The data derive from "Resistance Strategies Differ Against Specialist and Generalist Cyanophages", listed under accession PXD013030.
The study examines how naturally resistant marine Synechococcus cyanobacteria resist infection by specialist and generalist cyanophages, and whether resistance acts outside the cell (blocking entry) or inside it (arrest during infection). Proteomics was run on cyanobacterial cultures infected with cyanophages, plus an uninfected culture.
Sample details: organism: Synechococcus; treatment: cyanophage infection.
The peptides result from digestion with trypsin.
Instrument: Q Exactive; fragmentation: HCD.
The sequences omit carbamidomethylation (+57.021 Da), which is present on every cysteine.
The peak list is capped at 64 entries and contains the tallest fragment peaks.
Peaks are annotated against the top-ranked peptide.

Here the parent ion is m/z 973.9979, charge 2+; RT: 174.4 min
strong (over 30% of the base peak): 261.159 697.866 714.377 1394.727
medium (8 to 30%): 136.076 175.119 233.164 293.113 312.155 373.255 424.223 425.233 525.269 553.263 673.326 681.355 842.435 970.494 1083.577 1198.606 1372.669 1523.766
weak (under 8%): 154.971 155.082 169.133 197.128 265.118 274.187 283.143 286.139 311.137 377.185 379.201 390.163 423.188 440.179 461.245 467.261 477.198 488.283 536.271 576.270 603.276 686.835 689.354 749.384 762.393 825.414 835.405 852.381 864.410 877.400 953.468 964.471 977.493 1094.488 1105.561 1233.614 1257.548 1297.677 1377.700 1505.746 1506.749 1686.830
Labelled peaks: [(136.076, "imm(Y)"), (169.133, "int PV-28"), (175.119, "y1"), (197.128, "int PV"), (233.164, "a2"), (261.159, "b2"), (265.118, "int YE-28"), (274.187, "y2"), (283.143, "int FY-28"), (293.113, "int YE"), (311.137, "int FY"), (312.155, "int PVD"), (373.255, "y3"), (390.163, "int YEP"), (424.223, "b3"), (440.179, "int FYE"), (467.261, "int LQQP"), (488.283, "y4"), (525.269, "a4"), (553.263, "b4"), (681.355, "int PVDLQQ"), (689.354, "y12-17(2+)"), (697.866, "y12(2+)"), (714.377, "y6"), (749.384, "b6"), (762.393, "y13(2+)"), (825.414, "y7-17"), (835.405, "y14-17(2+)"), (842.435, "y7"), (864.410, "b7"), (953.468, "y8-17"), (970.494, "y8"), (977.493, "b8"), (1083.577, "y9"), (1105.561, "b9"), (1198.606, "y10"), (1233.614, "b10"), (1297.677, "y11"), (1377.700, "y12-17"), (1394.727, "y12"), (1505.746, "y13-18"), (1506.749, "y13-17"), (1523.766, "y13"), (1686.830, "y14")]
Peptide: LFYEPVDLQQPEDVVR
Confidence: very high, 99%
Other contenders: -
Chemical formula: C89H135N21O28; Calculated mass: 1945.9785 Da; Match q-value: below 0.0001; Stretches of unproven order: L1-F2, P11-E12